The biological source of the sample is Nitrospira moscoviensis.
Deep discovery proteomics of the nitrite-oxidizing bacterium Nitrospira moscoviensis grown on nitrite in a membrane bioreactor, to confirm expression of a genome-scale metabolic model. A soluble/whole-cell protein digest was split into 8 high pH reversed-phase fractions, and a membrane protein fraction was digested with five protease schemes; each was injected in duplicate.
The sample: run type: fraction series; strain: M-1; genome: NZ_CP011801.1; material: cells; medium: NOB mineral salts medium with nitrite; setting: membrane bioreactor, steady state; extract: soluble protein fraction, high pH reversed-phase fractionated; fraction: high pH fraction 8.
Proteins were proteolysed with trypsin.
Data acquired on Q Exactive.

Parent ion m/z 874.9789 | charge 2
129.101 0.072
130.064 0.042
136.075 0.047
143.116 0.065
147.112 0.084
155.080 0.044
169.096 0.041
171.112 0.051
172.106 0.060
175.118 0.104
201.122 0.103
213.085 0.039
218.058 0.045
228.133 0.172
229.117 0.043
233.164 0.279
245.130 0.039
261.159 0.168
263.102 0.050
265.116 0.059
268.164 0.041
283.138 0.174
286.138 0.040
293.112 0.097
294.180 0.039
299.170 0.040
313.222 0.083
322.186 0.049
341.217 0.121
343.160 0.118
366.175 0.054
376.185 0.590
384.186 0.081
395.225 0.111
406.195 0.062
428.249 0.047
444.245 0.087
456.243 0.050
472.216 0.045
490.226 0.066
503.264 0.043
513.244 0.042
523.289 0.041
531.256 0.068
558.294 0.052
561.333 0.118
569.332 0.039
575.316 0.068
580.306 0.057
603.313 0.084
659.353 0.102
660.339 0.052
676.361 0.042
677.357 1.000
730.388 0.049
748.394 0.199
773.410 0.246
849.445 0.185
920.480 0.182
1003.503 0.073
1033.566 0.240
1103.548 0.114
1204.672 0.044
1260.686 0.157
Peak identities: 147.112: y1, 294.180: y2, 395.225: y3, 523.289: y4, 580.306: y5, 677.357: y6, 748.394: y7, 849.445: y8, 920.480: y9, 1033.566: y10, 1260.686: y13, 261.159: b2, 376.185: b3, 603.313: b6, 129.101: y1-H2O, 659.353: y6-H2O, 660.339: y6-NH3, 730.388: y7-H2O, 233.164: a2, 575.316: a6, 143.116: int. IG-CO, 155.080: int. PG, 169.096: int. AP, 171.112: int. IG, 201.122: int. DI-CO, 228.133: int. IGG, 229.117: int. DI, 263.102: int. FD, 283.138: int. PGQ, 286.138: int. DIG, 341.217: int. IGGI, 343.160: int. DIGG, 384.186: int. PGQT, 531.256: int. PGQTF
Top hit: LFDIGGILATAPGQTFK, probability 99%
Chemical formula: C82H129N19O23
Calculated monoisotopic mass: 1747.9509 Da
Precursor mass error: -4.4 ppm
Share of listed intensity explained: 71%
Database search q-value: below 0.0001
Measured neutral mass: 1747.943 Da